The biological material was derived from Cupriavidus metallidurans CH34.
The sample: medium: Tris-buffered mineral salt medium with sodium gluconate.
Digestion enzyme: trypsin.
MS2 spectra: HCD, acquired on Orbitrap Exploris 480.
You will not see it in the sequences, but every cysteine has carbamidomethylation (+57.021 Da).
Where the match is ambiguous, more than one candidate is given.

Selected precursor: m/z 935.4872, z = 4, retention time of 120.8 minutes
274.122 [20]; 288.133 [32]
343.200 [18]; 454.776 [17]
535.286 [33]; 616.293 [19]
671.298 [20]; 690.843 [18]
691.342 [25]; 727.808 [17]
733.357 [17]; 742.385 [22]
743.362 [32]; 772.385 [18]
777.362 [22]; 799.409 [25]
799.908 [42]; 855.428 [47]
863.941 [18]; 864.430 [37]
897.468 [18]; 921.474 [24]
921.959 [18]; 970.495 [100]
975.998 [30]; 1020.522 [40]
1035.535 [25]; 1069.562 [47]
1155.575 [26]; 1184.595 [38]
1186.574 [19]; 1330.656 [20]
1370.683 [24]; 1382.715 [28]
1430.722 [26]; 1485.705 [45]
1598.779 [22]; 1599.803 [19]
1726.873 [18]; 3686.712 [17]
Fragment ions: 616.29 y_6, 772.39 y_7, 970.50 y_9, 1069.56 y_10, 535.29 y_10++, 1184.60 y_11, 1370.68 y_13, 1485.71 y_14, 743.36 y_14++, 1598.78 y_15, 799.91 y_15++, 1726.87 y_16, 863.94 y_16++, 733.36 b_7, 1330.66 b_13, 855.43 y_8-H2O, 976.00 y_18-NH3++, 288.13 b_3-H2O, 343.20 int(QLT)
Top hit: FSAQADIDKPSGLVQLTQIQIDSVDVPTRPDAADK (strong, 90%)
Monoisotopic mass: 3737.9112 Da
Cleavages seen: 11 of 34
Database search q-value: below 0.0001
From protein: Carbohydrate-binding family V/XII (Rmet_3219, Q1LID5)
Position in protein: 94-128
Protein's organism: Cupriavidus metallidurans
Neutral mass: 3737.920 Da
Residues whose order the peaks leave open: F1-I7, D8-L13, V14-I19, S23-V24, P27-T28, P30-K35